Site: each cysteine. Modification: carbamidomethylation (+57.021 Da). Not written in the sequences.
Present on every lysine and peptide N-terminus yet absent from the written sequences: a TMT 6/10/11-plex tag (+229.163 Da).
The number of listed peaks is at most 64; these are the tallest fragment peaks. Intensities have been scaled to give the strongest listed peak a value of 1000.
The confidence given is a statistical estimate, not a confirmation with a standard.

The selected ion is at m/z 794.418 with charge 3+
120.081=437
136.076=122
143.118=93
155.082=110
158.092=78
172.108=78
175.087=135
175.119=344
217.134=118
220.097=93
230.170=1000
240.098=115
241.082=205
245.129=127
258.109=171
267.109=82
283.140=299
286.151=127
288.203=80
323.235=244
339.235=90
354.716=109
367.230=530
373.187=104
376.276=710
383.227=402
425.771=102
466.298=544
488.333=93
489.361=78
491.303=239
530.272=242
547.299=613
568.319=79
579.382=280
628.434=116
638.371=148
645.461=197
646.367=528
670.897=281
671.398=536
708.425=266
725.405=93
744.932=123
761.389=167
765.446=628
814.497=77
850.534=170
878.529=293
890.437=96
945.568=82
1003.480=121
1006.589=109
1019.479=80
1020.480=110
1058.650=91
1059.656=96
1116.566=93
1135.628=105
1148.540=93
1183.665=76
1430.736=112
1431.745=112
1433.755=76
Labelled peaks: y1 +R (175.119), y4 +PFQ (547.299), y5 +V (646.367), y6 +D (761.389), y7 +E (890.437), y8 +E (1019.479), b1 +H (367.230), b2 +V (466.298), b3 +L (579.382), b4 +E (708.425), b4(2+) (354.716), b5 +G (765.446), b5(2+) (383.227), b6 +L (878.529), b7 +Q (1006.589), b8 +E (1135.628), b8(2+) (568.319), y1-NH3 (158.092), y2-NH3 (286.151), y4-NH3 (530.272), a1 (339.235), a6 (850.534), PF-CO internal (217.134), QE-H2O internal (240.098), PF internal (245.129), QE internal (258.109), PFQ internal (373.187), immonium F (120.081), cleaved tag (230.170)
Potential peptides:
- HVLEGLQEVQEEDVPFQR (0.99)
Molecular formula: C102[13C]4H166N27[15N]O34; Explained intensity: 60%; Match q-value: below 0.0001; Observed mass: 2380.232 Da

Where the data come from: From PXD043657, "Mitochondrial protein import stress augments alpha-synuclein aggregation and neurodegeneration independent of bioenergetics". Source species: Mus musculus. The sample: material: spinal cord, Triton X-100 insoluble fraction; extract: 0.5% Triton X-100 insoluble fraction. The digest was prepared with trypsin. Instrument of acquisition: Orbitrap Fusion Lumos.